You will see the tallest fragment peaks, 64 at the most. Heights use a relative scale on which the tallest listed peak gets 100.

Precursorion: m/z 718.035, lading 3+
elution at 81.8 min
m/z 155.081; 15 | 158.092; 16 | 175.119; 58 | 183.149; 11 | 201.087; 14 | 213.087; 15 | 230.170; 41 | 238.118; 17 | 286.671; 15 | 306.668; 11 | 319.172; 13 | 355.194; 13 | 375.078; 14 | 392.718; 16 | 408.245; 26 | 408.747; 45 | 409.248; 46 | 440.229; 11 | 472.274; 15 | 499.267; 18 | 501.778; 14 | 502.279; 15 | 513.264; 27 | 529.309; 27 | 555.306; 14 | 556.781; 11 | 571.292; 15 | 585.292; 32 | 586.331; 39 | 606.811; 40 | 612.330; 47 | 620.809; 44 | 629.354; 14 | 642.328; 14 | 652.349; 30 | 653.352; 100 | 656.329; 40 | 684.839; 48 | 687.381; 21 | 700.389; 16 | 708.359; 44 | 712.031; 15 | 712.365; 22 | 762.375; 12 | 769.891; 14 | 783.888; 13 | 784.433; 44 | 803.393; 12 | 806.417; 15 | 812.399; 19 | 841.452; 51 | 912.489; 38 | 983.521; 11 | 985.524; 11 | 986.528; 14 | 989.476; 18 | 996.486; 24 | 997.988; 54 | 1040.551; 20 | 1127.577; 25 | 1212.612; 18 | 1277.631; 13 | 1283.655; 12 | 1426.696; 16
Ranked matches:
1) (tmt)-GERGPP(ox)GESGAAGPTGPIGSR (70%)
Observed mass: 2151.083 Da
Matched peaks:
ion	m/z
y_1 +R	175.12
y_3 +GS	319.17
y_5 +PI	529.31
y_6 +G	586.33
y_7 +T	687.38
y_8 +P	784.43
y_8(2+)	392.72
y_9 +G	841.45
y_10 +A	912.49
y_11 +A	983.52
y_12 +G	1040.55
y_13 +S	1127.58
y_16 +P(ox)GE	1426.70
y_17(2+) +P	762.38
b_3(2+) +(tmt)-GER	286.67
b_4 +G	629.35
b_8(2+)	513.26
b_9(2+) +S	556.78
b_10(2+) +G	585.29
b_11(2+) +A	620.81
b_12(2+) +A	656.33
b_13(2+) +G	684.84
b_15(2+) +PT	783.89
b_16(2+) +G	812.40
y_1-NH3	158.09
b_3-NH3	555.31
b_4-NH3	612.33
b_4-NH3(2+)	306.67
b_5-NH3(2+)	355.19
b_7-NH3(2+)	440.23
b_16-H2O(2+)	803.39
prec-H2O(3+)	712.03
prec-NH3(3+)	712.37
internal-GP	155.08
tag ion	230.17

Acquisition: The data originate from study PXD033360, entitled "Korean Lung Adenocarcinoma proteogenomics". The analysed material came from Homo sapiens. The sample: material: lung tissue; clinical group: never-smoker lung adenocarcinoma without EGFR or ALK alteration; extract: tryptic peptides, high-pH reversed-phase fraction, global proteome; fraction: 10. The proteins were cleaved with trypsin. Fragmentation: HCD; instrument: Q Exactive.